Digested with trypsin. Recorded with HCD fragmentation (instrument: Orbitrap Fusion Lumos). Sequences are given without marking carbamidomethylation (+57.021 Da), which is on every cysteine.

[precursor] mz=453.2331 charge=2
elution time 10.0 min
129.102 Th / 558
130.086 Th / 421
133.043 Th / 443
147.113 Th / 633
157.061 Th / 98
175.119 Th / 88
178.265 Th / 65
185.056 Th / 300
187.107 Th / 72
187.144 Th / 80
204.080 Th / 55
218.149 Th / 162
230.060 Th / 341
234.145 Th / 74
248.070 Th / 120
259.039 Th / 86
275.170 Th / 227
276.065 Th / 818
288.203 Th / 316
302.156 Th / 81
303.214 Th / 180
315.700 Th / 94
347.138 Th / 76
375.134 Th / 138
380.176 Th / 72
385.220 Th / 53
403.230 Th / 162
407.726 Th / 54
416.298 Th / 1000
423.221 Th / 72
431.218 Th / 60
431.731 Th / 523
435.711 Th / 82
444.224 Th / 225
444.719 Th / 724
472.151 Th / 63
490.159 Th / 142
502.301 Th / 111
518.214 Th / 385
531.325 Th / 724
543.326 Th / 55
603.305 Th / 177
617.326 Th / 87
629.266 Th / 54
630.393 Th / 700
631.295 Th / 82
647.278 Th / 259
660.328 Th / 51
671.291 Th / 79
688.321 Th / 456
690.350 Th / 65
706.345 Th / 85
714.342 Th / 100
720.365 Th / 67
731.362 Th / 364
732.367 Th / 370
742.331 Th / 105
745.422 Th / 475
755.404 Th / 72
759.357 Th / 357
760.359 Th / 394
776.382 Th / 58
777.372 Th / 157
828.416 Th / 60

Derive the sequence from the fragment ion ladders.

The neutral mass calculated from the precursor m/z 453.2331 and charge 2+ is 904.452 Da.

y ions read from the C-terminal end; the starting point is water plus a proton (19.018):
y1 147.113: +128.095 = K
y2 218.149: +71.036 = A
y3 275.170: +57.021 = G
y? 706.345: +431.175 = an unread stretch
What remains between the final y ion and the whole peptide (MH+)? 199.11 = a gap that may be A + K, or A + Q (this step gives no order)

b ions, from the N-terminus, starting at a proton (1.007):
b? 518.214: +517.207 = an unread stretch
b? 631.295: +113.081 = L/I
b? 688.321: +57.026 = G
b? 759.357: +71.036 = A
From the last b ion up to MH+ less water: 128.09 = K

From b 518.214, y 706.345 and the neutral mass: 318.09 = an unread stretch

These steps get as far as <gap 199.11><gap 318.09>LGAK, leaving the gaps open. Leu and Ile weigh the same, so both are written L.

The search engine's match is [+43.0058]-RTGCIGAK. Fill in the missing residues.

The gap of 199.11 is [+43.0058]-R, calculated 199.107.
The gap of 318.09 is TGC[+57.0215], calculated 318.100.
Calculated mass 904.455 Da; observed 904.452 Da.

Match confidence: fairly high
Peaks accounted for: 129.102 is y1-H2O, 130.086 is y1-NH3, 133.043 is immonium C(cam), 147.113 is y1, 218.149 is y2, 275.170 is y3, 380.176 is b7(2+), 444.224 is parent-H2O(2+), 444.719 is parent-NH3(2+), 518.214 is b4, 603.305 is a5, 631.295 is b5, 671.291 is b6-NH3, 688.321 is b6, 706.345 is y7, 731.362 is a7, 742.331 is b7-NH3, 759.357 is b7